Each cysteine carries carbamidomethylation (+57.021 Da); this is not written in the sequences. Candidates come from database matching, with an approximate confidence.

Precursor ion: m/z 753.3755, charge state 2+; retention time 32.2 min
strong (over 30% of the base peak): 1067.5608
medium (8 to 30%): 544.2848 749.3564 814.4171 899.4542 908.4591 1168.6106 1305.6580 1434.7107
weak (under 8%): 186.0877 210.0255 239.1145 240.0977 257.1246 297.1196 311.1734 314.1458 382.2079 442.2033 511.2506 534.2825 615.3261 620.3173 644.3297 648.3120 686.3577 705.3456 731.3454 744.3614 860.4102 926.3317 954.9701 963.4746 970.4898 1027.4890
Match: AEHTPGVQAAPTGNR - confident, 99%
Modified residues: none
Theoretical neutral mass: 1504.7383 Da
Explained intensity: 61%
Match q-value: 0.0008
Source protein: Uncharacterized protein (CHLRE_06g278102v5, A0A2K3DNW4)
Protein positions: 178-192
Species: Chlamydomonas reinhardtii
Cleavage: one end was not made by the enzyme
Residues the ladder does not order: P5-V7, P11-R15
Peak labels: internal HT 239.1145 | internal PGVQ 382.2079 | y11++ 534.2825 | y5 544.2848 | y6 615.3261 | y13-H2O++ 644.3297 | y7 686.3577 | y8 814.4171 | y11 1067.5608 | y12 1168.6106 | y13 1305.6580 | y14 1434.7107

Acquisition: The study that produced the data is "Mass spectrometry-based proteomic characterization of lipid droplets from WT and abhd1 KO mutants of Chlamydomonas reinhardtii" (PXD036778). The sample material stems from Chlamydomonas reinhardtii. Sample conditions: material: isolated lipid droplets; treatment: nitrogen starvation; genotype: abhd1-1 knockout. The protease used was trypsin. The measurements were made on Q Exactive HF.